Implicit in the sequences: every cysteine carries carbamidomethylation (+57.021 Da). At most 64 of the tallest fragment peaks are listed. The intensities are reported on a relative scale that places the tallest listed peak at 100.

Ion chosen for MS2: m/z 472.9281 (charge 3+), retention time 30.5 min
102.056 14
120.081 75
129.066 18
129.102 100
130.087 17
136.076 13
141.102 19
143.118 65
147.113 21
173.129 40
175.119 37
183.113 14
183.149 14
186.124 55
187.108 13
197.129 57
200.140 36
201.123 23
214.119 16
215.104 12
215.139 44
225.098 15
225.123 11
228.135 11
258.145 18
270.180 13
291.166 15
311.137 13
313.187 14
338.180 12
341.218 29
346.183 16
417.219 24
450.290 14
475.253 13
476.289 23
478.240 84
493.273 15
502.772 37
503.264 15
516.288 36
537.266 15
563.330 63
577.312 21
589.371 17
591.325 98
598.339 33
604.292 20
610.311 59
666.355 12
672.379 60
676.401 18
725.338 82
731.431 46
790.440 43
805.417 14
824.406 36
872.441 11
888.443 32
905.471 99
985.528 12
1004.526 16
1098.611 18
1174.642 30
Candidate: EIGLVDNSLSNKK
P(correct): 0.99
Formula: C60H105N17O22; Monoisotopic mass: 1415.7620 Da; Mass error: +0.3 ppm; Intensity explained: 27%; Bond coverage: 8 of 12; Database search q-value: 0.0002; From protein: SAP domain-containing protein (CAALFM_C209040WA, A0A1D8PIF1); Residues: 154-166; Precursor neutral mass: 1415.762 Da; Order taken from the database: E1-I2, G3-L4, S10-K12
Labelled peaks:
102.056 14 a1+
120.081 75 n/a
129.066 18 n/a
129.102 100 y1-H2O+
130.087 17 y1-NH3+
136.076 13 n/a
141.102 19 n/a
143.118 65 n/a
147.113 21 y1+
173.129 40 n/a
175.119 37 n/a
183.113 14 n/a
183.149 14 n/a
186.124 55 n/a
187.108 13 n/a
197.129 57 n/a
200.140 36 n/a
201.123 23 n/a
214.119 16 n/a
215.104 12 n/a
215.139 44 a2+
225.098 15 n/a
225.123 11 b2-H2O+
228.135 11 n/a
258.145 18 n/a
270.180 13 int. GLV
291.166 15 n/a
311.137 13 n/a
313.187 14 n/a
338.180 12 n/a
341.218 29 n/a
346.183 16 n/a
417.219 24 n/a
450.290 14 n/a
475.253 13 n/a
476.289 23 y4+
478.240 84 n/a
493.273 15 n/a
502.772 37 y9++
503.264 15 n/a
516.288 36 n/a
537.266 15 n/a
563.330 63 n/a
577.312 21 n/a
589.371 17 y5+
591.325 98 n/a
598.339 33 n/a
604.292 20 n/a
610.311 59 n/a
666.355 12 n/a
672.379 60 n/a
676.401 18 y6+
725.338 82 n/a
731.431 46 n/a
790.440 43 y7+
805.417 14 n/a
824.406 36 n/a
872.441 11 n/a
888.443 32 y8-NH3+
905.471 99 y8+
985.528 12 n/a
1004.526 16 y9+
1098.611 18 n/a
1174.642 30 y11+

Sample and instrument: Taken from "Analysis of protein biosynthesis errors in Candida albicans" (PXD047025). The sample comes from Candida albicans. Sample conditions: strain: T0; genotype: wild type; material: cells; medium: YPD; time: exponential phase (OD 1.0-1.5). Protein cleavage by trypsin. Acquisition was done on Q Exactive.